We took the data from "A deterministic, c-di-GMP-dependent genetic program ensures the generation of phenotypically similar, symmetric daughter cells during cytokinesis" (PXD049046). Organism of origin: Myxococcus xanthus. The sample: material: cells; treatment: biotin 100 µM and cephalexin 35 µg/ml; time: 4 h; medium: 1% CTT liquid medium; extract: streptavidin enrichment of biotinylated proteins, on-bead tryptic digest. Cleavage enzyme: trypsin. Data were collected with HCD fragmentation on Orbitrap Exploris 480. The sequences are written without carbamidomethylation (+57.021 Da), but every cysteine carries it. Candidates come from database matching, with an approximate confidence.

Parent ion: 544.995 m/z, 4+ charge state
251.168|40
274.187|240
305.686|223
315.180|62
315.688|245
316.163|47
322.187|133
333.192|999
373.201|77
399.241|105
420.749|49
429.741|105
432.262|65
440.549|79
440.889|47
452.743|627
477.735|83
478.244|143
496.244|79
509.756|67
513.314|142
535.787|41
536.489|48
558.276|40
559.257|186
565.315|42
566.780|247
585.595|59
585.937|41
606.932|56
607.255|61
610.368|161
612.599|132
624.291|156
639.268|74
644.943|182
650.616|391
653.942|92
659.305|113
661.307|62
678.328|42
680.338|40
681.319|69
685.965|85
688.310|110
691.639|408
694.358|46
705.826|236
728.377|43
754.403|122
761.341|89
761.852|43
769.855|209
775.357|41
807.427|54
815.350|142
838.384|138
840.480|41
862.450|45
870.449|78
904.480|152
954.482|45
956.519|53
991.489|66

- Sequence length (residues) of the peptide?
  Residues: 17.

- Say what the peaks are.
  650.616 y15^3+, 566.780 y9^2+, 315.688 y5^2+, 705.826 y11^2+, 769.855 y12^2+, 559.257 y13^3+, 624.291 y10^2+, 838.384 y13^2+, 612.599 y14^3+, 688.310 y16^3+, 429.741 y7^2+, 761.341 y12-NH3^2+, 373.201 y6^2+, 639.268 b5, 509.756 y8^2+, 251.168 y4^2+

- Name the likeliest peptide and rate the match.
  NLNCHQYDNCLDEAVRR
Conf.: high
Looks chimeric with: GASDLHVTTGSPPQLR [z=3] - 513.314 y4, 610.368 y5, 680.338 b7, 956.519 y9